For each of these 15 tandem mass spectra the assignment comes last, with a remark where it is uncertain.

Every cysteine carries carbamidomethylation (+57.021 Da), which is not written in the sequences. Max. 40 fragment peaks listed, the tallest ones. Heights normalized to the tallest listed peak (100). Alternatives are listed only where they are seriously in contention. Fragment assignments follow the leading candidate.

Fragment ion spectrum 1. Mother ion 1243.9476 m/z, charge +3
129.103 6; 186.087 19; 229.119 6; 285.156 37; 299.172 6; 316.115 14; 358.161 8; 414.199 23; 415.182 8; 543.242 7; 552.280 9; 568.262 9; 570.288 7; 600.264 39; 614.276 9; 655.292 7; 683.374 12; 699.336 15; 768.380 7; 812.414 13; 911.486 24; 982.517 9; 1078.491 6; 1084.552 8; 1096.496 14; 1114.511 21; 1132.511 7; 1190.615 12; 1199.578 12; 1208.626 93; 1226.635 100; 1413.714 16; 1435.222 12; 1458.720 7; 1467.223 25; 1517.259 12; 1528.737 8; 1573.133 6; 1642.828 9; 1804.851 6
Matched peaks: no assignments
Best match: unidentified

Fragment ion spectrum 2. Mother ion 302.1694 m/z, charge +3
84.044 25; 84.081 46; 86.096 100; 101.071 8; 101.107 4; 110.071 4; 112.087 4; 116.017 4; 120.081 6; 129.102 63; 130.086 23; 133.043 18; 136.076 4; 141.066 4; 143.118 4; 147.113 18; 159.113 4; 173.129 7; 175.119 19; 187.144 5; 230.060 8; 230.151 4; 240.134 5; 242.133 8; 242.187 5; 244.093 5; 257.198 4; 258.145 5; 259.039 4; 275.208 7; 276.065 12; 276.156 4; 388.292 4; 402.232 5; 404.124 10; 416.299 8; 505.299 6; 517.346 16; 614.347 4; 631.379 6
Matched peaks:
ion	m/z
y1+	147.11
y3+	416.30
y4+	517.35
y1-H2O+	129.10
y1-NH3+	130.09
E-H2O immonium	84.04
K-NH3 immonium	84.08
L/I immonium	86.10
K immonium	101.11
R-NH3 immonium	112.09
Best match: (ac)-DEVTIRK as its M+2 isotope (prob. 0.90)
Order not fixed by the main ion series: D1-V3, I5-R6

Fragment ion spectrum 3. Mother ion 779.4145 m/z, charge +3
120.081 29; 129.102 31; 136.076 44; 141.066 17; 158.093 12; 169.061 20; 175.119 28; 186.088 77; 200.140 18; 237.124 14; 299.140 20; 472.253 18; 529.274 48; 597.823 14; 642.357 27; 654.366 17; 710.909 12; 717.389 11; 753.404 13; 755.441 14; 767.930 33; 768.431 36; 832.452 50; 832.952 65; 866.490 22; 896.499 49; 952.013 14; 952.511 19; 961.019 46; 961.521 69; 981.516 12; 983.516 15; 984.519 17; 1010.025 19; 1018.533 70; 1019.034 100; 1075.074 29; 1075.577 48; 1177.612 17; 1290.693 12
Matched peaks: no assignments
Best match: none found

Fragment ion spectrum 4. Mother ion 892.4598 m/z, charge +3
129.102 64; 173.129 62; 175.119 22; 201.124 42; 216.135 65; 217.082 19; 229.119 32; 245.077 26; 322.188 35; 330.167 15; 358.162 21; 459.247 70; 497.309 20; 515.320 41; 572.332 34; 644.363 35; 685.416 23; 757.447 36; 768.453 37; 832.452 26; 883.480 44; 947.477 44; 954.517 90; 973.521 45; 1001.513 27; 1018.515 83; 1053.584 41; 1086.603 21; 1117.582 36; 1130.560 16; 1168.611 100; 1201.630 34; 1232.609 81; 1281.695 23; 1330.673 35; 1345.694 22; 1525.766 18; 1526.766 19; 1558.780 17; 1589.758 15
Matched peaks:
ion	m/z
y1+	175.12
y2+	322.19
y3+	459.25
y4+	572.33
y5+	685.42
y6+	832.45
y7+	947.48
y8+	1018.52
y9+	1117.58
y10+	1232.61
y11+	1345.69
y13+	1589.76
y19++	1130.56
b2+	201.12
b5+	515.32
b6+	644.36
b7+	757.45
b9+	973.52
b10+	1086.60
b11+	1201.63
b12+	1330.67
b14+	1558.78
y6-CH4SO+	768.45
y7-CH4SO+	883.48
y8-CH4SO+	954.52
y9-CH4SO+	1053.58
y10-CH4SO+	1168.61
y11-CH4SO+	1281.70
y13-CH4SO+	1525.77
b5-H2O+	497.31
a2+	173.13
int(SK)	216.14
int(SE)	217.08
int(VE)	229.12
int(DE)	245.08
int(ELS)	330.17
int(ELD)	358.16
y13-CH4SO+ 13C	1526.77
Best match: SLSKVELSELDEIDVADM(ox)LLHFR (prob. 0.99)
Order not fixed by the main ion series: S1-L2, S3-K4, S8-E9

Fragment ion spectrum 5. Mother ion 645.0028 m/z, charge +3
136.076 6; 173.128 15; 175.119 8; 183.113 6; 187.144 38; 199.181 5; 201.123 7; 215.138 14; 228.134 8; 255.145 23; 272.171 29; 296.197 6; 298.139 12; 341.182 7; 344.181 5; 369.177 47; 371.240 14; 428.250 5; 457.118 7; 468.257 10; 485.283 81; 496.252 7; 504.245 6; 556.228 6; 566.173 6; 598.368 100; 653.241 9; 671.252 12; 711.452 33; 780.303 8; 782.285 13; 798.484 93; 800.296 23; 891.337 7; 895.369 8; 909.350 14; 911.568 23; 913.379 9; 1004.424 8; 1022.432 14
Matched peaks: no assignments
Best match: not identified

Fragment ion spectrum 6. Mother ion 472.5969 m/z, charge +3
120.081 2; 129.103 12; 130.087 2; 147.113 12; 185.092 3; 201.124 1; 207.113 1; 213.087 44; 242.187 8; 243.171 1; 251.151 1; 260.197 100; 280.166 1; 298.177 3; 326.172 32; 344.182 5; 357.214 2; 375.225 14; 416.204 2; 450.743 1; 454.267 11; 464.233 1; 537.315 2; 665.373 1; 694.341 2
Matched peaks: no assignments
Best match: none found

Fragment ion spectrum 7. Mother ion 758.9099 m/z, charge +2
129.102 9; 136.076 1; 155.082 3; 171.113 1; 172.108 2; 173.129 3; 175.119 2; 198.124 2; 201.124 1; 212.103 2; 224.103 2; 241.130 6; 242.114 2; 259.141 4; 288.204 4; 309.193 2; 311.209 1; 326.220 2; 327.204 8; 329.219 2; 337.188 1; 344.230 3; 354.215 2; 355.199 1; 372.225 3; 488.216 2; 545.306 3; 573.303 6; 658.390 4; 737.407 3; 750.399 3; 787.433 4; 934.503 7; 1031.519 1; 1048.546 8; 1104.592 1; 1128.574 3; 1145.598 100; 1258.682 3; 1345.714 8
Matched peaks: no assignments
Best match: no reliable match

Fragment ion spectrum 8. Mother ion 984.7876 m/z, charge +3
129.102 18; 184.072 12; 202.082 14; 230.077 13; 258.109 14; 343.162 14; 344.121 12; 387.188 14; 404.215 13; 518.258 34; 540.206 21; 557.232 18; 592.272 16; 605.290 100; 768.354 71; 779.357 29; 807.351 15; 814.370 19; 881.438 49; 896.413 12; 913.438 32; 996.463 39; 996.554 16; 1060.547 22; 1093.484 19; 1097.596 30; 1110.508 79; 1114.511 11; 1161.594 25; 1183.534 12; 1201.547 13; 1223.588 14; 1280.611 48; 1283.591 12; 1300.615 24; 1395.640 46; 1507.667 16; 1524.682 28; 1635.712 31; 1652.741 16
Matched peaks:
ion	m/z
y3+	404.22
y4+	518.26
y5+	605.29
y6+	768.35
y7+	881.44
y8+	996.46
y9+	1110.51
y10+	1223.59
y11+	1280.61
y12+	1395.64
y13+	1524.68
y14+	1652.74
b2+	230.08
b3+	344.12
b5+	557.23
b7+	814.37
b8+	913.44
b10+	1114.51
b11+	1201.55
b12+	1300.62
b14++	779.36
y1-H2O+	129.10
y3-NH3+	387.19
y9-NH3+	1093.48
y13-NH3+	1507.67
y14-NH3+	1635.71
b5-NH3+	540.21
b8-NH3+	896.41
b11-H2O+	1183.53
b11-H2O++	592.27
b12-NH3+	1283.59
a2+	202.08
int(QE)	258.11
int(LND)	343.16
Best match: NN(deam)NNVKEVSNSVQEDGLNDLYSNQEK (prob. 0.80); or N(deam)NNNVKEVSNSVQEDGLNDLYSNQEK (prob. 0.15); or NNN(deam)NVKEVSNSVQEDGLNDLYSNQEK (prob. 0.05)

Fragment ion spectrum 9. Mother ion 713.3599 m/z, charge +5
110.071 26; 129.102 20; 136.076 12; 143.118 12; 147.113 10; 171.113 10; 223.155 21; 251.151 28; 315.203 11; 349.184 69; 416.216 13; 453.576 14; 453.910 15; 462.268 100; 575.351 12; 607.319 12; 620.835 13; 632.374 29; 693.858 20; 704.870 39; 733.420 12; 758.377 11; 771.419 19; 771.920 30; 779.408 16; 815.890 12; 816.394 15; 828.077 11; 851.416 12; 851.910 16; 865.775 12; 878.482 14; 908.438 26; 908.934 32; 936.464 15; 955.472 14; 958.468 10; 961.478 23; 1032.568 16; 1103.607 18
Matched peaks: no assignments
Best match: unidentified

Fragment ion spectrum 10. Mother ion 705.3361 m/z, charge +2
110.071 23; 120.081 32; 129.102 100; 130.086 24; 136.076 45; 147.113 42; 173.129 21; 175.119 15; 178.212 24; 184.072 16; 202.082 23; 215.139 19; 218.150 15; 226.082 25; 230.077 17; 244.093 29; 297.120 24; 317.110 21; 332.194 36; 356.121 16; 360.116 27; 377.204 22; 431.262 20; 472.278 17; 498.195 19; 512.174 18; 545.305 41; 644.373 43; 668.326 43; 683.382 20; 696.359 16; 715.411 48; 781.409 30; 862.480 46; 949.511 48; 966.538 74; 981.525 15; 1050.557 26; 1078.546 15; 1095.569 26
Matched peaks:
ion	m/z
y1+	147.11
y2+	218.15
y3+	332.19
y4+	431.26
y5+	545.31
y6+	644.37
y7+	715.41
y8+	862.48
y9+	949.51
y10+	1050.56
b2+	244.09
y1-H2O+	129.10
y1-NH3+	130.09
b2-H2O+	226.08
int(ND-CO)	202.08
int(ND)	230.08
F immonium	120.08
Best match: (ac)-SNDTSFAVNVNAK as its M+1 isotope (prob. 0.75); or (ac)-SN(deam)DTSFAVNVNAK (prob. 0.15)

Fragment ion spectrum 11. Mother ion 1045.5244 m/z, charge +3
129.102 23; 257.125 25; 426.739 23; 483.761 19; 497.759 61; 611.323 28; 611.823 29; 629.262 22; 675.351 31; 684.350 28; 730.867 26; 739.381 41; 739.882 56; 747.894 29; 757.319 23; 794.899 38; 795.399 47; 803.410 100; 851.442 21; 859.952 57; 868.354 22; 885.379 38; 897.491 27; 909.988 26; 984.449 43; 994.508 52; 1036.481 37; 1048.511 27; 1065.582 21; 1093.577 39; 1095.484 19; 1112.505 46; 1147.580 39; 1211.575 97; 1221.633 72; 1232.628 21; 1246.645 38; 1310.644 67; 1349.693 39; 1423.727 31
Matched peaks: no assignments
Best match: no reliable match

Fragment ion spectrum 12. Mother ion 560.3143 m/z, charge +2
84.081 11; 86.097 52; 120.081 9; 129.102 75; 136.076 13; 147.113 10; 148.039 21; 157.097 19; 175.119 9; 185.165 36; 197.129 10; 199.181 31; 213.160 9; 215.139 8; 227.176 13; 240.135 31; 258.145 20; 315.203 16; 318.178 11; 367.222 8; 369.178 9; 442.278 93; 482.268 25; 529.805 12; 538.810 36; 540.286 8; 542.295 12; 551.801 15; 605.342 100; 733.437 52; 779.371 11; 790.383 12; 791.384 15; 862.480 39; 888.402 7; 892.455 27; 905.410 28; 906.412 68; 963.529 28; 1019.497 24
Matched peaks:
ion	m/z
y1+	175.12
y4+	442.28
y5+	605.34
y6+	733.44
y6++	367.22
y7+	862.48
y8+	963.53
y8++	482.27
int(EK-H2O)	240.14
int(EK)	258.15
K-NH3 immonium	84.08
L/I immonium	86.10
Y immonium	136.08
Best match: (ac)-LTEKYPIGR as its M+1 isotope (prob. 0.99)
Order not fixed by the main ion series: P6-G8

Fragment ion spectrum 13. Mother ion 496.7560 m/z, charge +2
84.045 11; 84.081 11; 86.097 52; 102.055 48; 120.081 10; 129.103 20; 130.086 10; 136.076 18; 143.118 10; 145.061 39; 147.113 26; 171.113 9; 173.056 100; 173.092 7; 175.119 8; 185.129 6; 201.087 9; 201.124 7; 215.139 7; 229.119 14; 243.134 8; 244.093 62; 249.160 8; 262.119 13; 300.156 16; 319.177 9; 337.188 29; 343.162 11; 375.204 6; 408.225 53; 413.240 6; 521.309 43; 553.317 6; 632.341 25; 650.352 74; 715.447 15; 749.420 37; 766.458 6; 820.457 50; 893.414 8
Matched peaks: no assignments
Best match: unassigned

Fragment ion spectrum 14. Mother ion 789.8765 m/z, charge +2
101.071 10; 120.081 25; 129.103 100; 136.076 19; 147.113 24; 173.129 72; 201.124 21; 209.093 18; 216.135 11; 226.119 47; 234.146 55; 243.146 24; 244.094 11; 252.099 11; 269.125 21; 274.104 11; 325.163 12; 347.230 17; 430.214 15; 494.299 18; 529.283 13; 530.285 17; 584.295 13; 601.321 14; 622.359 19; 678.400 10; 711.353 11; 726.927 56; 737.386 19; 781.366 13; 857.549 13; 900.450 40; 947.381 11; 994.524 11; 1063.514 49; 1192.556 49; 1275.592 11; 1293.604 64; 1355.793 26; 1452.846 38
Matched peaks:
ion	m/z
y1+	147.11
y2+	234.15
y3+	347.23
y4+	494.30
y5+	622.36
y6+	737.39
y7+	900.45
y8+	1063.51
y9+	1192.56
y10+	1293.60
y11++	711.35
y1-H2O+	129.10
y2-H2O+	216.14
y10-H2O+	1275.59
int(IS-CO)	173.13
int(IS)	201.12
int(DQ)	244.09
Q immonium	101.07
F immonium	120.08
Y immonium	136.08
Best match: (ac)-NKTEYYDQFISK as its M+1 isotope (prob. 0.95)
Order not fixed by the main ion series: none

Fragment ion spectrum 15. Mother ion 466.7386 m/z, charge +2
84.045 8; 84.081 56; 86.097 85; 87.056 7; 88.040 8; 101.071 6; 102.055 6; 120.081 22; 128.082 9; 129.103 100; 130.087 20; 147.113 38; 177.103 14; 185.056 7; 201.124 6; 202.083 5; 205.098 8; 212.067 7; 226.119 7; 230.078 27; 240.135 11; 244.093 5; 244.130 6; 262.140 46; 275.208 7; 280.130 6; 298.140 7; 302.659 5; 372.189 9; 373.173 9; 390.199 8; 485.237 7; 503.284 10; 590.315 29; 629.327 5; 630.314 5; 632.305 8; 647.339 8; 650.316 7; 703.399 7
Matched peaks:
ion	m/z
y1+	147.11
y3+	390.20
y4+	503.28
y5+	590.32
y6+	703.40
b2+	230.08
y1-H2O+	129.10
y1-NH3+	130.09
y2-NH3+	244.13
y3-H2O+	372.19
y3-NH3+	373.17
b2-H2O+	212.07
a1+	87.06
a2+	202.08
int(LS)	201.12
int(EN)	244.09
E-H2O immonium	84.05
K-NH3 immonium	84.08
L/I immonium	86.10
E immonium	102.06
Best match: NN(deam)LSIENK (prob. 0.60); or N(deam)NLSIENK (prob. 0.40)

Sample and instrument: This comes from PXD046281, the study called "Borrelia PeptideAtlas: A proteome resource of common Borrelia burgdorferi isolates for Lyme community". Derived from Borreliella burgdorferi. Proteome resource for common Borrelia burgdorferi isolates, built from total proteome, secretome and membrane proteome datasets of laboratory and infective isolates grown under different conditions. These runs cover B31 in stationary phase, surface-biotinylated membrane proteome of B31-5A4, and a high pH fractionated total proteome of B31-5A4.